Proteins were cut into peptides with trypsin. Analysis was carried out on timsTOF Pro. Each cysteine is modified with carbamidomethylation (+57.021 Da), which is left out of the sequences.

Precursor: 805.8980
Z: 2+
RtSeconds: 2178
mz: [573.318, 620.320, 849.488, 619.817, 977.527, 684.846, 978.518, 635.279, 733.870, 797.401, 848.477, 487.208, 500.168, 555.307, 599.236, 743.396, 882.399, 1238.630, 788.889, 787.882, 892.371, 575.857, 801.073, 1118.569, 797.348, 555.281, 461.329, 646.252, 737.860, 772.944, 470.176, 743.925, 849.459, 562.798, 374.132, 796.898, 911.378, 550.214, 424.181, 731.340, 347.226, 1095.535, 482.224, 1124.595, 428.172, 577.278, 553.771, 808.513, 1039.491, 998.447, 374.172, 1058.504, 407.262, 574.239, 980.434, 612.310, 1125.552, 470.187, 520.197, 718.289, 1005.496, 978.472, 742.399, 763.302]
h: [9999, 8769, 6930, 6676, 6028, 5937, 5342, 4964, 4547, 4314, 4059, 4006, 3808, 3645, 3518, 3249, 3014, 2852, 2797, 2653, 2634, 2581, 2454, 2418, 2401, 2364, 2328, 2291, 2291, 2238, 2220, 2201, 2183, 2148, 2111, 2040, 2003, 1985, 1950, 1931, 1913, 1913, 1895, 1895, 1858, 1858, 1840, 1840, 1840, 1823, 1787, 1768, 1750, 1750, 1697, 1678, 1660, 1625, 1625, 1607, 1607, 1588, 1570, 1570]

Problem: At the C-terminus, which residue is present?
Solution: K (lysine).

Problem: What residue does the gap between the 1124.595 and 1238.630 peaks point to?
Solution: With a residue mass of 114.043, asparagine (N) matches the gap of 114.035.

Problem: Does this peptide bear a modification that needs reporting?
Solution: No modification to report.

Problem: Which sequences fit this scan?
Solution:
1. GSVENFEFKPELSK (very strong)

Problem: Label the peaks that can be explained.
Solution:
y3: 347.226
int FEF: 424.181
b5-17: 470.187
b5: 487.208
int ENFE: 520.197
y5-18: 555.307
y9^2+: 562.798
y5: 573.318
y10^2+: 619.817
y10^2+ M+1: 620.320
y12^2+: 733.870
precursor-18^2+: 796.898
y7: 848.477
b8-18: 892.371
y8: 977.527
y9: 1124.595
y10: 1238.630